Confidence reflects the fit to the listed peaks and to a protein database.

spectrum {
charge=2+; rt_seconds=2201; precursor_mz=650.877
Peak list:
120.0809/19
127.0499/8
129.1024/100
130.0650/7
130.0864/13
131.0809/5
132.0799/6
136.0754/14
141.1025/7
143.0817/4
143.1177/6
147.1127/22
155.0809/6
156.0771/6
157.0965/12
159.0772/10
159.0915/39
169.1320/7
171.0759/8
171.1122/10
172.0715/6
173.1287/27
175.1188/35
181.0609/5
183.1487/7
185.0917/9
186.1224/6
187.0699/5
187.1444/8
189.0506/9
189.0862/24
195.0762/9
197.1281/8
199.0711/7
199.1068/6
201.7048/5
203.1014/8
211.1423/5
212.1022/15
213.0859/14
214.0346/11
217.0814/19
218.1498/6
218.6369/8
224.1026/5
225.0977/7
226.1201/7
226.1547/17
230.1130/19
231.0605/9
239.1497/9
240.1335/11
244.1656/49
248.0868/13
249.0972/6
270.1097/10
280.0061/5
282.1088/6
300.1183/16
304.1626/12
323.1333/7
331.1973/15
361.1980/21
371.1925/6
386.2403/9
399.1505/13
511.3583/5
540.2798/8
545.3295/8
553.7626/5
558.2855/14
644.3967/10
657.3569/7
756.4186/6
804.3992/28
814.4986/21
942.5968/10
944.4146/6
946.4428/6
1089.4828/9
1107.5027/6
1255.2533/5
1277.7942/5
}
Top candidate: [+42.0106]-STQKAVVITSPK, 99%
Mods: acetylation on the N-terminus | Chemical formula: C57H101N15O19
Assignments:
- 129.1024: y1-H2O+
- 244.1656: y2+
- 147.1127: y1+
- 814.4986: y8+
- 226.1547: y2-H2O+
- 331.1973: y3+
- 558.2855: b5+
- 213.0859: b2-H2O+
- 130.0864: y1-NH3+
- 644.3967: y6+
- 942.5968: y9+
- 540.2798: b5-H2O+
- 545.3295: y5+
- 203.1014: a2+
- 657.3569: b6+
- 756.4186: b7+

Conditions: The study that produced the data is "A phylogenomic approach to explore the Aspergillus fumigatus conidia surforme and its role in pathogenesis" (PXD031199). The protein sample was treated with trypsin for digestion. Spectra were acquired on Q Exactive HF.